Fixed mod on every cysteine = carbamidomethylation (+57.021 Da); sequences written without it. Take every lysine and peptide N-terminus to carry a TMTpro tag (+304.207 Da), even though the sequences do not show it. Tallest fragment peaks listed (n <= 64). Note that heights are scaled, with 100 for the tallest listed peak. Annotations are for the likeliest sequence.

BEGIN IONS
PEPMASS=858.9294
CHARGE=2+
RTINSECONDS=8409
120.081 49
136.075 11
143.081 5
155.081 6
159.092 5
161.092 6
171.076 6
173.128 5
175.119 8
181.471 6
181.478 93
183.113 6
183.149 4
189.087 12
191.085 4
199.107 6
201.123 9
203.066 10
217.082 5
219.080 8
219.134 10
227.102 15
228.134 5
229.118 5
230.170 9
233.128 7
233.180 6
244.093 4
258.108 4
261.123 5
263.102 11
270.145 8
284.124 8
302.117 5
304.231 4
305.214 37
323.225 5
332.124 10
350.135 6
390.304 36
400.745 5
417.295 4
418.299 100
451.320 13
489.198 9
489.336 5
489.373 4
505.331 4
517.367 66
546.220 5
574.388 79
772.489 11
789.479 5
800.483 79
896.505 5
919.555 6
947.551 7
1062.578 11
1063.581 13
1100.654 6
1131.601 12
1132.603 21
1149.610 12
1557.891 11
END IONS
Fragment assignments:
| m/z | ion |
|---|---|
| 120.081 | F immonium |
| 155.081 | internal GP |
| 161.092 | internal ST-CO |
| 171.076 | internal ST-H2O |
| 189.087 | internal ST |
| 191.085 | internal SM-CO |
| 199.107 | internal PE-CO |
| 201.123 | y2-H2O |
| 203.066 | internal DS |
| 219.080 | internal SM |
| 219.134 | y2 |
| 227.102 | internal PE |
| 263.102 | internal FD |
| 284.124 | internal GPE |
| 305.214 | tag ion |
| 332.124 | internal FDS-H2O |
| 350.135 | internal FDS |
| 390.304 | a1 |
| 418.299 | b1 |
| 489.198 | internal PEFD |
| 489.373 | a2 |
| 517.367 | b2 |
| 574.388 | b3 |
| 772.489 | a5 |
| 800.483 | b5 |
| 919.555 | a6 |
| 947.551 | b6 |
| 1062.578 | b7 |
| 1063.581 | b7 iso1 |
| 1131.601 | b8-H2O |
| 1149.610 | b8 |
Assignment: IVGPEFDSMMSTV (99%)
Modified residues: only the fixed ones; Molecular formula: C69[13C]7H122N14[15N]2O24S2; Calculated monoisotopic mass: 1715.8435 Da; Bond coverage: 8 of 12; Protein's organism: Mus musculus

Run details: Organisms in this study: Homo sapiens and Mus musculus. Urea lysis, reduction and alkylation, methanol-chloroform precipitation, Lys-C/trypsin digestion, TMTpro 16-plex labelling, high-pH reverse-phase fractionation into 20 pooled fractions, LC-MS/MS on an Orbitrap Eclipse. Recorded for this sample: run type: fraction series; material: hippocampus; tmt channels: wild type and Crbn knockout mice (4 each); fraction: 7. Cleaved with trypsin. Instrument: Orbitrap Eclipse; fragmentation: HCD.